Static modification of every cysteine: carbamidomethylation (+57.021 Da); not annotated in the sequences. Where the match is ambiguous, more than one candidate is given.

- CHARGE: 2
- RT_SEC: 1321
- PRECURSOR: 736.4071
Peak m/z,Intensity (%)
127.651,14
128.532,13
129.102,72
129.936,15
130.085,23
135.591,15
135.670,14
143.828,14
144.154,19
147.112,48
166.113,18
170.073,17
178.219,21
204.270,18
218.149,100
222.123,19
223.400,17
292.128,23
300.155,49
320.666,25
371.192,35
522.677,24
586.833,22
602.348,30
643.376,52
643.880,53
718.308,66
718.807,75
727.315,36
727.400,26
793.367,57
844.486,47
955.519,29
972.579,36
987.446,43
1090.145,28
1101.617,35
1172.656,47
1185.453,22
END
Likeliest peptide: ADIAEKNKLAAEAK
P(correct): 99%
PTMs: none
Calculated monoisotopic mass: 1470.8042 Da
Mass error: -3.1 ppm
From protein: SprD (sprD, A1E5U4)
Residues: 339-352
Protein's organism: Flavobacterium johnsoniae
Observed mass: 1470.800 Da
Fragment annotation: 218.149: y2, 129.102: y1-H2O, 643.880: y12²⁺ M+1, 643.376: y12²⁺, 300.155: b3, 147.112: y1, 1172.656: y11, 844.486: y8, 972.579: y9, 1101.617: y10, 371.192: b4, 602.348: y6, 727.400: p-H2O²⁺, 130.085: y1-NH3, 586.833: y11²⁺

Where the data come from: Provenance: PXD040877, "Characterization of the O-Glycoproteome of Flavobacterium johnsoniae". Organism of origin: Flavobacterium johnsoniae UW101. Experimental condition: strain: UW101; extract: SDS-PAGE gel bands, trypsin digest. Protease: trypsin. Acquired on Orbitrap Fusion Lumos.